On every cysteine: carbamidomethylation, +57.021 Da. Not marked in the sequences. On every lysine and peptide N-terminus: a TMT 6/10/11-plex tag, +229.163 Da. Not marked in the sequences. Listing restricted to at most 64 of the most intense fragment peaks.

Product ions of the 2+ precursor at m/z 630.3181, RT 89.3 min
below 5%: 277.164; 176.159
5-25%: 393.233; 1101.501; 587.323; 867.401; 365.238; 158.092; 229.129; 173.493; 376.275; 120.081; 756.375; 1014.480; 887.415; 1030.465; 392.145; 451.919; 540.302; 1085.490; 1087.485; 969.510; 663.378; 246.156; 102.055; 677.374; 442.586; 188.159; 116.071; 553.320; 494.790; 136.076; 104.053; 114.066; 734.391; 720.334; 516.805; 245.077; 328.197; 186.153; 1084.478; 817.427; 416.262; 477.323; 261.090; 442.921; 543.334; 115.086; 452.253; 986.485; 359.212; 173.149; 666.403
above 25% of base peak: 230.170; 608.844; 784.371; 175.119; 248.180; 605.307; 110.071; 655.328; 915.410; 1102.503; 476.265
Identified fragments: 230.17 -> cleaved tag | 784.37 -> b4 | 175.12 -> y1 | 605.31 -> y5 | 655.33 -> b3 | 915.41 -> b5 | 476.27 -> y4 | 393.23 -> b1 | 867.40 -> y7 | 365.24 -> a1 | 158.09 -> y1-17 | 229.13 -> y2-17 | 120.08 -> immonium F | 756.38 -> a4 | 1014.48 -> b6 | 887.42 -> a5 | 392.15 -> internal-FDE | 540.30 -> b2 | 246.16 -> y2 | 102.06 -> immonium E | 136.08 -> immonium Y | 104.05 -> immonium M | 720.33 -> y6 | 245.08 -> internal-DE | 328.20 -> y3-17 | 261.09 -> internal-EM | 986.49 -> a6
What it could be: {"YFDEMVAR": "firm, 99%"}
Elemental formula: C54[13C]4H87N12[15N]O16S; Monoisotopic mass: 1258.6219 Da; Intensity explained: 56%; Neutral mass: 1258.622 Da; Order taken from the database: none

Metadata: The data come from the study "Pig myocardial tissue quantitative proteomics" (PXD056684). Taxonomy: Sus scrofa domesticus. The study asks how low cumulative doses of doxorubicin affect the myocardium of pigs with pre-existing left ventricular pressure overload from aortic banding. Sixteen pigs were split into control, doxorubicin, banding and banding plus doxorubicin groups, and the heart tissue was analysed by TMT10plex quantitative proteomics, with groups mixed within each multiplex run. Conditions of this sample: strain: Large White; material: myocardial tissue. Protease for the digest: trypsin. Note that the data were acquired on Orbitrap Fusion with HCD fragmentation.